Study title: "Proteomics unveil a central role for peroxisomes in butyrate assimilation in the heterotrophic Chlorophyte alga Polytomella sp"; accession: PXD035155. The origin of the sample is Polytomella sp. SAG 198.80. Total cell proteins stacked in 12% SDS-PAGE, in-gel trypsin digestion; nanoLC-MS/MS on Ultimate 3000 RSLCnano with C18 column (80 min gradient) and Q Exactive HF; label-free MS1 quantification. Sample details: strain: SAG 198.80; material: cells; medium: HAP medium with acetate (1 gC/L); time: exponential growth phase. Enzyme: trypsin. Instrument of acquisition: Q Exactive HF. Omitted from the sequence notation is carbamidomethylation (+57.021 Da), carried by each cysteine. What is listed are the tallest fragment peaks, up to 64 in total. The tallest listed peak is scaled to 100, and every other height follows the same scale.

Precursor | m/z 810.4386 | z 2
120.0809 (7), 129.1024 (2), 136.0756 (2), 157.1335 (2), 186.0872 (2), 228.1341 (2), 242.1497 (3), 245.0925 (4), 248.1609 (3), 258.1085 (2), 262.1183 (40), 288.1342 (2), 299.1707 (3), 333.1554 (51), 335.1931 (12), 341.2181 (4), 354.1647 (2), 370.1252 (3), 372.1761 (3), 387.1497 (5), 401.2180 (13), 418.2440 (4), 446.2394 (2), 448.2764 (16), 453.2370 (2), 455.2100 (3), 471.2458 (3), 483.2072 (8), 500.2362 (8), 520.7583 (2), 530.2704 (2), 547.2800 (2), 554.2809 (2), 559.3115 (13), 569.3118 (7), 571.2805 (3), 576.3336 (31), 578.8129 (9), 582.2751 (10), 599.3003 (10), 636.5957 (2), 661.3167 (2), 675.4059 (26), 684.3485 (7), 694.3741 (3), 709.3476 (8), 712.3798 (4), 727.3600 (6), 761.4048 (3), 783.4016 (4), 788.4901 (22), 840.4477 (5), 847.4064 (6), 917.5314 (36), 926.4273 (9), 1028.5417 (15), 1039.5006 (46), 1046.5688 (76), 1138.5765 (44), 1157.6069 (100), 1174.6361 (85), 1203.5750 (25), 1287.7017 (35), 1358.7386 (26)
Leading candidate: FNAIQEELVQLSTK
Conf.: secure, 99%
Also possible: nothing close
PTMs: none | Molecular formula: C72H118N18O24 | Theoretical neutral mass: 1618.8566 Da | Precursor error: +3.7 ppm | Share of listed intensity explained: 71% | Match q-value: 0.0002 | From protein: oligopeptidase A (PPAR00522_LOCUS4570, A0A7S0UST3) | Precursor neutral mass: 1618.863 Da
Peaks accounted for: 248.1609 (y2), 335.1931 (y3), 448.2764 (y4), 576.3336 (y5), 675.4059 (y6), 788.4901 (y7), 917.5314 (y8), 1046.5688 (y9), 1174.6361 (y10), 1287.7017 (y11), 1358.7386 (y12), 262.1183 (b2), 333.1554 (b3), 446.2394 (b4), 129.1024 (y1-18), 559.3115 (y5-17), 1157.6069 (y10-17), 578.8129 (y10-18^2), 245.0925 (b2-17), 418.2440 (a4), 186.0872 (internal NA), 228.1341 (internal VQ), 242.1497 (internal IQ), 258.1085 (internal QE), 299.1707 (internal NAI), 341.2181 (internal LVQ), 354.1647 (internal EEL-18), 372.1761 (internal EEL), 387.1497 (internal QEE), 471.2458 (internal EELV), 500.2362 (internal IQEE), 120.0809 (Imm-F)